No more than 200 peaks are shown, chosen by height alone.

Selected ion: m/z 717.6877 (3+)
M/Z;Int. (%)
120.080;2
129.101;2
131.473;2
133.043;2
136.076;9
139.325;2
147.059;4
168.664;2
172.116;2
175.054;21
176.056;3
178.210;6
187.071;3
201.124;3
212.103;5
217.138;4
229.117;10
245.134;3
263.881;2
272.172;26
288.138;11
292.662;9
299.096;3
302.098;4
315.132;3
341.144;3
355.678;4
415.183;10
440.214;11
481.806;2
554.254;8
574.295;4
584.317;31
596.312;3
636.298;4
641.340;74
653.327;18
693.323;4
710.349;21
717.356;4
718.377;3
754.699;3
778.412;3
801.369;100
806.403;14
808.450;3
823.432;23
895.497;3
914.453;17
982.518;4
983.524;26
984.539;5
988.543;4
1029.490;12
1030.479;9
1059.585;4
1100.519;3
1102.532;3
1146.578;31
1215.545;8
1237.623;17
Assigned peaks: [(272.172, "y2 +PR"), (584.317, "y5 +PSQ"), (292.662, "y5^2+"), (641.340, "y6 +G"), (801.369, "y7 +C[Carbamidomethyl]"), (914.453, "y8 +I"), (1029.490, "y9 +D"), (1100.519, "y10 +A"), (1215.545, "y11 +D"), (212.103, "b2 +NP"), (341.144, "b3 +E"), (440.214, "b4 +V"), (554.254, "b5 +N"), (653.327, "b6 +V"), (710.349, "b7 +G"), (823.432, "b8 +I"), (636.298, "b6-17"), (693.323, "b7-17"), (806.403, "b8-17"), (187.071, "internal DA"), (201.124, "internal EV-28"), (229.117, "internal EV"), (302.098, "internal DAD"), (415.183, "internal LDAD"), (133.043, "Imm-C(cam)")]
Leading candidate: NPEVNVGILDADIC[Carbamidomethyl]GPSQPR (confidence 99%)
PTMs: carbamidomethylation on C14 | Backbone bonds with an ion: 15 of 19 | Protein match: Cytosolic Fe-S cluster assembly factor NUBP1 homolog (LOC113498104, A0A7E5VZS9) | Position in protein: 87-106 | Organism: Trichoplusia ni | Neutral mass: 2150.041 Da

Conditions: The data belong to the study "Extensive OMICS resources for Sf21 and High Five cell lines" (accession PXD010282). The study covers Spodoptera frugiperda and Trichoplusia ni. Conditions of this sample: strain: High Five; material: cells; extract: tryptic peptides, high pH reversed-phase prefractionated; method: MaxQuant Andromeda peak list, HCD FTMS. The proteins had been digested by trypsin. Multiply charged fragments may be listed at their singly charged m/z, since the data were charge-deconvoluted.